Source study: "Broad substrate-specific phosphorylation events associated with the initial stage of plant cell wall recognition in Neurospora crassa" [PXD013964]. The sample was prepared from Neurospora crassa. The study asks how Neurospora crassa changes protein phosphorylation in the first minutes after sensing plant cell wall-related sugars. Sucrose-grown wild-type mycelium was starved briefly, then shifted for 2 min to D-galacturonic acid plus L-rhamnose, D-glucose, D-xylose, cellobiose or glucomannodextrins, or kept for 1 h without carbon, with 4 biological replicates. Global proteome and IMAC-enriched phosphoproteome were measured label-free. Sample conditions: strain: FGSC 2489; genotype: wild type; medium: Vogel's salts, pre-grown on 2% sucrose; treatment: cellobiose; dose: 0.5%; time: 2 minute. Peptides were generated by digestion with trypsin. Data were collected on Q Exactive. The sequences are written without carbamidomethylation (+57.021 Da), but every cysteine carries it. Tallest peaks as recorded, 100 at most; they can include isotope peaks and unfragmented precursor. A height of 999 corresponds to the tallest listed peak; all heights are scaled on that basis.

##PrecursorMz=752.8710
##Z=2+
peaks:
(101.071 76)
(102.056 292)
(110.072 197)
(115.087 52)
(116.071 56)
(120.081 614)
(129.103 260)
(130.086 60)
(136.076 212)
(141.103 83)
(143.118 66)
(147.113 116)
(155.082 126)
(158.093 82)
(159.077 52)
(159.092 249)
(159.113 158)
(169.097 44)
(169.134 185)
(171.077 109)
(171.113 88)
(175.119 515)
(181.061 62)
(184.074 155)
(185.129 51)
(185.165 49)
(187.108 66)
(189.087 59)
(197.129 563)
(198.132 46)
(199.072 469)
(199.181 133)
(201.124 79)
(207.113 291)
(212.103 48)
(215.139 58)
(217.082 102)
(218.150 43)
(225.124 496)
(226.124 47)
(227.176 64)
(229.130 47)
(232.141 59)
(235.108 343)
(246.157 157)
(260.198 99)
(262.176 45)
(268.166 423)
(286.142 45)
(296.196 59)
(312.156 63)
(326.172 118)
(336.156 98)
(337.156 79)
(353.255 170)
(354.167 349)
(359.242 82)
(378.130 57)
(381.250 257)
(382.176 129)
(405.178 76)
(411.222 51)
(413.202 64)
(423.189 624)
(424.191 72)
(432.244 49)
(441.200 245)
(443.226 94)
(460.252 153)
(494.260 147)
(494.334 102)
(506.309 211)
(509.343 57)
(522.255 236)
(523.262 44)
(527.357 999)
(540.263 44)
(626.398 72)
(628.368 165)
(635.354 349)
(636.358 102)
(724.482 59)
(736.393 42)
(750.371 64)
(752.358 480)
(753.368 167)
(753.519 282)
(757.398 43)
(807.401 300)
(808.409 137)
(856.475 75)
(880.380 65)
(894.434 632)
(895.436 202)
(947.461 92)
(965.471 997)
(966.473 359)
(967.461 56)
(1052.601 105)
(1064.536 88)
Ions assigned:
- 175.12: y1+ +R
- 246.16: y2+ +A
- 359.24: y3+ +L
- 506.31: y4+ +F
- 635.35: y5+ +E
- 750.37: y6+ +D
- 807.40: y7+ +G
- 894.43: y8+ +S
- 965.47: y9+ +A
- 1064.54: y10+ +V
- 225.12: b2+ +[Gln->pyro-Glu]-QL
- 354.17: b3+ +E
- 441.20: b4+ +S
- 540.26: b5+ +V
- 158.09: y1-NH3+
- 229.13: y2-NH3+
- 947.46: y9-H2O+
- 207.11: b2-H2O+
- 336.16: b3-H2O+
- 423.19: b4-H2O+
- 522.26: b5-H2O+
- 197.13: a2+
- 326.17: a3+
- 413.20: a4+
- 143.12: int VA-CO
- 159.08: int AS
- 159.11: int SV-CO
- 169.10: int SV-H2O
- 171.11: int VA
- 185.13: int LA
- 187.11: int SV
- 189.09: int ES-CO
- 199.07: int ES-H2O
- 217.08: int ES
- 101.07: Q immonium
- 102.06: E immonium
- 120.08: F immonium
- 198.13: a2+ M+1
- 424.19: b4-H2O+ M+1
- 523.26: b5-H2O+ M+1
- 636.36: y5+ M+1
- 808.41: y7+ M+1
- 895.44: y8+ M+1
- 966.47: y9+ M+1
Matches: {"[Gln->pyro-Glu]-QLESVASGDEFLAR": "very high, 99%"}
Mods: cyclisation to pyroglutamate on the N-terminus | Chemical formula: C65H101N17O24 | Mass error: +4.6 ppm | Share of listed intensity explained: 56% | Backbone bonds with an ion: 12 of 13 | Protein match: Homoserine dehydrogenase (NCU03935, Q7RZC2) | Taxon: Neurospora crassa | Residues whose order the peaks leave open: Q1-L2